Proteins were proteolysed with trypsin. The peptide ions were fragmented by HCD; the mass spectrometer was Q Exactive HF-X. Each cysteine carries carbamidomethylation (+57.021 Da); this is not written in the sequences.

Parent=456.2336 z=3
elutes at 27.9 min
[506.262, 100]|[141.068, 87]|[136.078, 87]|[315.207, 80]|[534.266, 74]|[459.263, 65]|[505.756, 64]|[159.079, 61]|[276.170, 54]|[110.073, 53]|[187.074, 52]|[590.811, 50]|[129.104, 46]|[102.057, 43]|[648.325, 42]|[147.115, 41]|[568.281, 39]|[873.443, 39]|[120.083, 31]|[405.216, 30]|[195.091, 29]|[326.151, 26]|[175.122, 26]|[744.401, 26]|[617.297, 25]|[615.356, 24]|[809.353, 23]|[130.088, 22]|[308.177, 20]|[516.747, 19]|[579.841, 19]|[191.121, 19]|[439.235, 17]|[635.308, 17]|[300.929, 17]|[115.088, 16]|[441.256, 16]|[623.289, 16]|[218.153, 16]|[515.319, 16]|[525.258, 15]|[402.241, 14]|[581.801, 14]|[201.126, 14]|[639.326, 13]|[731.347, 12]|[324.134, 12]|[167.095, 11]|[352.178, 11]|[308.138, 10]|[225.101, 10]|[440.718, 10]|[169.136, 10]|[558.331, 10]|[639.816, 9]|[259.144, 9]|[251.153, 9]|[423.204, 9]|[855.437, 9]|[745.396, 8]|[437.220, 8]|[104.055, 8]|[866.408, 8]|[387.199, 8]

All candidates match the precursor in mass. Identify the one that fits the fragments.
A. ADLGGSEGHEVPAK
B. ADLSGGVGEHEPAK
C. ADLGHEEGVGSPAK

C = ADLGHEEGVGSPAK. b and y ions that find a matching peak: 8 for A, 7 for B and 16 for C.

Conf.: almost certain
Interpreted peaks: 147.115 is y1 | 218.153 is y2 | 315.207 is y3 | 402.241 is y4 | 459.263 is y5 | 558.331 is y6 | 615.356 is y7 | 744.401 is y8 | 873.443 is y9 | 505.756 is y10++ | 534.266 is y11++ | 590.811 is y12++ | 648.325 is y13++ | 187.074 is b2 | 623.289 is b6 | 809.353 is b8 | 129.104 is y1-H2O | 130.088 is y1-NH3 | 201.126 is y2-NH3 | 441.256 is y5-H2O | 855.437 is y9-H2O | 525.258 is y11-H2O++ | 581.801 is y12-H2O++ | 639.816 is y13-NH3++ | 159.079 is a2 | 167.095 is int(GH-CO) | 195.091 is int(GH) | 308.177 is int(LGH) | 324.134 is int(GHE) | 423.204 is int(DLGH) | 437.220 is int(LGHE) | 102.057 is immonium E | 110.073 is immonium H